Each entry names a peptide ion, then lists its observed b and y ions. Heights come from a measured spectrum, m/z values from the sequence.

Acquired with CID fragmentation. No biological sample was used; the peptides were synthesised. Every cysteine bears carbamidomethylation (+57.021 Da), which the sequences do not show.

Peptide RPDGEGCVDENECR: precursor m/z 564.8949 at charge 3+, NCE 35
175.1190, 3.5 [y1]
185.0977, 0.6 [b3^2]
213.6084, 1.2 [b4^2]
232.5997, 0.2 [y3^2]
254.1611, 4.5 [b2]
278.1297, 0.3 [b5^2]
289.6212, 2.2 [y4^2]
306.6404, 1.5 [b6^2]
335.1496, 18.4 [y2]
354.1425, 3.2 [y5^2]
369.1881, 2.6 [b3]
386.6558, 41.8 [b7^2]
411.6560, 0.4 [y6^2]
426.2096, 1.1 [b4]
436.1900, 100.0 [b8^2]
461.1902, 23.3 [y7^2]
464.1922, 18.7 [y3]
541.2055, 3.8 [y8^2]
555.2521, 10.5 [b5]
558.2247, 3.2 [b10^2]
569.7162, 0.5 [y9^2]
578.2351, 36.2 [y4]
612.2736, 5.3 [b6]
615.2462, 21.3 [b11^2]
634.2375, 0.6 [y10^2]
662.7482, 2.0 [y11^2]
679.7675, 16.2 [b12^2]
707.2777, 24.8 [y5]
720.2617, 4.4 [y12^2]
759.7828, 16.0 [b13^2]
768.7881, 0.1 [y13^2]
772.3043, 39.3 [b7]
822.3047, 69.5 [y6]
871.3727, 28.0 [b8]
921.3730, 11.3 [y7]
986.3996, 5.3 [b9]
1081.4037, 0.1 [y8]
1115.4423, 2.0 [b10]
1138.4252, 0.1 [y9]
1229.4851, 0.2 [b11]
1358.5277, 0.1 [b12]

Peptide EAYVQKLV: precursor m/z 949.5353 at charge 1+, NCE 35
359.2653, 6.0 [y3]
364.1503, 5.1 [b3]
463.2187, 6.2 [b4]
487.3239, 5.5 [y4]
586.3923, 3.5 [y5]
591.2773, 15.4 [b5]
719.3723, 14.9 [b6]
749.4556, 4.6 [y6]
820.4927, 3.5 [y7]
832.4564, 100.0 [b7]

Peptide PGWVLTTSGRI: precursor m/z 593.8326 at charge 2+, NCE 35
267.1557, 0.2 [y5^2]
288.2030, 1.1 [y2]
341.1608, 33.9 [b3]
345.2245, 9.1 [y3]
374.2216, 0.4 [y7^2]
423.7558, 0.4 [y8^2]
432.2565, 19.6 [y4]
440.2292, 39.7 [b4]
516.7955, 3.0 [y9^2]
528.2853, 48.2 [b10^2]
533.3042, 37.3 [y5]
545.3062, 1.1 [y10^2]
553.3133, 38.8 [b5]
634.3519, 83.2 [y6]
654.3610, 10.2 [b6]
747.4359, 100.0 [y7]
755.4086, 3.4 [b7]
842.4407, 2.6 [b8]
846.5043, 37.5 [y8]
899.4622, 0.5 [b9]
1032.5836, 9.8 [y9]
1055.5632, 1.3 [b10]
1089.6051, 7.3 [y10]

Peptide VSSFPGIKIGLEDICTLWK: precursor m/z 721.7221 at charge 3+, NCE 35
223.6417, 0.2 [y3^2]
274.1397, 1.4 [b3]
274.1656, 1.4 [y4^2]
333.1921, 6.5 [y2]
354.1809, 1.0 [y5^2]
410.7229, 1.6 [y6^2]
421.2082, 11.9 [b4]
446.2762, 1.9 [y3]
468.2364, 1.2 [y7^2]
518.2609, 2.9 [b5]
532.7577, 3.7 [y8^2]
547.3239, 6.3 [y4]
550.3292, 3.7 [b11^2]
575.2824, 4.2 [b6]
589.2997, 4.7 [y9^2]
614.8505, 6.0 [b12^2]
672.3639, 11.5 [b13^2]
674.3525, 5.9 [y11^2]
688.3665, 8.3 [b7]
707.3545, 36.6 [y5]
728.9059, 2.7 [b14^2]
738.4000, 13.1 [y12^2]
794.9420, 4.2 [y13^2]
808.9213, 7.4 [b15^2]
816.4614, 2.6 [b8]
820.4386, 8.4 [y6]
823.4528, 19.9 [y14^2]
929.5455, 10.8 [b9]
935.4655, 22.4 [y7]
986.5670, 2.5 [b10]
989.0294, 100.0 [y17^2]
1009.0268, 12.3 [b18^2]
1064.5081, 5.4 [y8]
1099.6510, 2.8 [b11]
1177.5922, 1.2 [y9]
1234.6136, 4.9 [y10]
1343.7206, 0.7 [b13]
1347.6978, 0.5 [y11]
1456.8046, 0.1 [b14]
1475.7926, 0.1 [y12]

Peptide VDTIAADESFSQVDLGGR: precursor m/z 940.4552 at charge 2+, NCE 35
289.1619, 15.8 [y3]
316.1503, 2.9 [b3]
402.2459, 26.9 [y4]
429.2344, 3.4 [b4]
500.2715, 9.9 [b5]
517.2729, 58.4 [y5]
533.2698, 0.6 [y10^2]
571.3086, 9.8 [b6]
597.7911, 1.0 [y11^2]
616.3413, 42.7 [y6]
655.3046, 1.4 [y12^2]
686.3356, 13.0 [b7]
726.3417, 7.4 [y14^2]
744.3999, 29.4 [y7]
782.8837, 8.6 [y15^2]
815.3781, 20.5 [b8]
831.4319, 100.0 [y8]
833.4076, 16.0 [y16^2]
890.9210, 1.8 [y17^2]
902.4102, 23.6 [b9]
978.5003, 57.0 [y9]
1049.4786, 25.6 [b10]
1065.5323, 59.7 [y10]
1136.5106, 7.1 [b11]
1194.5750, 31.8 [y11]
1264.5692, 15.2 [b12]
1309.6019, 54.8 [y12]
1363.6376, 38.5 [b13]
1380.6390, 46.5 [y13]
1451.6761, 39.5 [y14]
1478.6646, 16.2 [b14]
1564.7601, 1.1 [y15]
1591.7487, 28.1 [b15]
1648.7700, 6.2 [b16]
1665.8079, 0.4 [y16]
1705.7915, 4.1 [b17]

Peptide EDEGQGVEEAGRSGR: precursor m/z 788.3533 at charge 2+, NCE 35
232.1404, 0.4 [y2]
245.0768, 0.3 [b2]
319.1725, 2.1 [y3]
366.6910, 1.5 [y7^2]
374.1194, 0.3 [b3]
431.1409, 0.6 [b4]
431.2123, 0.6 [y8^2]
475.2736, 0.3 [y4]
480.7465, 0.5 [y9^2]
509.2572, 2.9 [y10^2]
532.2950, 1.2 [y5]
559.1995, 0.1 [b5]
573.2865, 1.1 [y11^2]
601.7972, 33.7 [y12^2]
603.3322, 8.5 [y6]
616.2209, 0.2 [b6]
629.2708, 0.1 [b12^2]
666.3185, 100.0 [y13^2]
672.7867, 1.1 [b13^2]
701.2975, 0.3 [b14^2]
715.2893, 5.3 [b7]
723.8320, 12.7 [y14^2]
732.3748, 7.6 [y7]
844.3319, 7.7 [b8]
861.4173, 1.9 [y8]
960.4857, 0.3 [y9]
973.3745, 1.1 [b9]
1017.5072, 1.1 [y10]
1044.4116, 0.3 [b10]
1101.4331, 0.2 [b11]
1202.5873, 0.1 [y12]
1257.5342, 0.9 [b12]
1344.5663, 0.4 [b13]
1401.5876, 1.3 [b14]

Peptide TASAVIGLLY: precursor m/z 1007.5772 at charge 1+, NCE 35
295.1652, 0.5 [y2]
331.1612, 0.1 [b4]
408.2493, 0.4 [y3]
430.2296, 2.4 [b5]
465.2708, 1.0 [y4]
543.3137, 9.4 [b6]
578.3548, 12.8 [y5]
600.3351, 11.9 [b7]
677.4232, 23.9 [y6]
713.4192, 60.0 [b8]
748.4603, 1.1 [y7]
826.5033, 100.0 [b9]
835.4924, 1.9 [y8]
906.5295, 0.1 [y9]

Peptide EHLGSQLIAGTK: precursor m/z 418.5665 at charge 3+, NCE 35
147.1128, 1.9 [y1]
153.0946, 0.1 [y3^2]
188.6132, 2.2 [y4^2]
219.1108, 0.3 [b4^2]
245.1552, 22.1 [y5^2]
248.1605, 1.5 [y2]
262.6268, 1.7 [b5^2]
267.1088, 0.9 [b2]
301.6972, 16.3 [y6^2]
305.1819, 49.9 [y3]
326.6561, 26.9 [b6^2]
365.7265, 12.2 [y7^2]
376.2191, 100.0 [y4]
380.1928, 1.5 [b3]
383.1981, 81.7 [b7^2]
409.2425, 27.1 [y8^2]
437.2143, 1.6 [b4]
437.7533, 1.6 [y9^2]
439.7402, 71.9 [b8^2]
475.2587, 63.1 [b9^2]
489.3031, 89.8 [y5]
494.2953, 2.2 [y10^2]
503.7694, 2.7 [b10^2]
524.2463, 4.0 [b5]
554.2933, 3.2 [b11^2]
562.8248, 0.7 [y11^2]
602.3872, 43.4 [y6]
652.3049, 23.2 [b6]
730.4457, 1.1 [y7]
765.3890, 29.1 [b7]
878.4730, 0.9 [b8]

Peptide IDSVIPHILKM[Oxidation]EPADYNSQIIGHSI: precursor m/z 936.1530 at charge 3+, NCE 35
263.6528, 1.2 [y5^2]
316.1503, 14.7 [b3]
356.1928, 9.1 [y3]
384.2242, 7.4 [y7^2]
413.2143, 30.6 [y4]
415.2187, 32.3 [b4]
438.2529, 13.4 [b8^2]
526.2984, 33.4 [y5]
528.3028, 40.8 [b5]
566.2933, 15.9 [y10^2]
623.8068, 20.7 [y11^2]
625.3555, 16.8 [b6]
632.3601, 15.8 [b11^2]
639.3824, 35.4 [y6]
659.3253, 23.3 [y12^2]
696.8814, 31.5 [b12^2]
707.8517, 35.5 [y13^2]
745.4078, 25.5 [b13^2]
762.4145, 30.0 [b7]
767.4410, 36.7 [y7]
772.3730, 37.9 [y14^2]
838.4398, 93.7 [b15^2]
845.8907, 40.4 [y15^2]
854.4730, 93.8 [y8]
875.4985, 83.5 [b8]
909.9382, 87.8 [y16^2]
919.9715, 93.2 [b16^2]
966.4802, 49.2 [y17^2]
968.5160, 32.6 [y9]
988.5826, 34.7 [b9]
1023.0222, 21.1 [y18^2]
1084.5382, 53.2 [b19^2]
1091.5516, 29.1 [y19^2]
1116.6776, 17.6 [b10]
1131.5793, 100.0 [y10]
1226.1331, 12.6 [b22^2]
1263.7130, 15.1 [b11]
1294.6625, 37.6 [b23^2]
1317.6433, 18.9 [y12]
1338.1785, 9.9 [b24^2]
1347.1838, 7.1 [y24^2]
1392.7555, 17.3 [b12]
1414.6962, 48.3 [y13]
1543.7388, 13.1 [y14]
1560.8455, 7.9 [b14]
1675.8723, 1.2 [b15]
1690.7742, 2.9 [y15]

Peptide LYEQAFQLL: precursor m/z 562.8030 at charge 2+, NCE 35
245.1860, 12.7 [y2]
277.1547, 2.8 [b2]
373.2445, 58.9 [y3]
406.1973, 9.1 [b3]
520.3130, 36.0 [y4]
534.2559, 17.6 [b4]
591.3501, 6.6 [y5]
605.2930, 100.0 [b5]
719.4086, 22.4 [y6]
752.3614, 74.4 [b6]
848.4512, 1.6 [y7]
880.4199, 21.3 [b7]
993.5040, 18.6 [b8]
1011.5146, 0.9 [y8]

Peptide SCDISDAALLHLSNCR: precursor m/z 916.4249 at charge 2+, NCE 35
335.1496, 2.2 [y2]
363.0969, 11.0 [b3]
449.1925, 6.6 [y3]
476.1810, 7.1 [b4]
536.2245, 32.3 [y4]
542.2900, 1.3 [y9^2]
563.2130, 2.6 [b5]
577.8086, 4.6 [y10^2]
592.2742, 0.5 [b11^2]
635.3221, 2.6 [y11^2]
648.8163, 0.5 [b12^2]
649.3086, 38.0 [y5]
678.8381, 9.9 [y12^2]
692.3323, 0.4 [b13^2]
735.3801, 27.2 [y13^2]
749.2770, 3.1 [b7]
749.3538, 3.1 [b14^2]
786.3676, 100.0 [y6]
792.8936, 14.6 [y14^2]
820.3141, 11.7 [b8]
829.3691, 1.9 [b15^2]
872.9089, 4.3 [y15^2]
899.4516, 73.2 [y7]
933.3982, 11.2 [b9]
1012.5356, 37.0 [y8]
1046.4823, 10.8 [b10]
1083.5728, 23.2 [y9]
1154.6099, 36.6 [y10]
1183.5413, 21.8 [b11]
1269.6368, 10.7 [y11]
1296.6252, 24.2 [b12]
1356.6688, 22.6 [y12]
1383.6573, 5.1 [b13]
1469.7529, 1.4 [y13]
1497.7002, 2.3 [b14]
1584.7799, 1.2 [y14]
1657.7308, 1.6 [b15]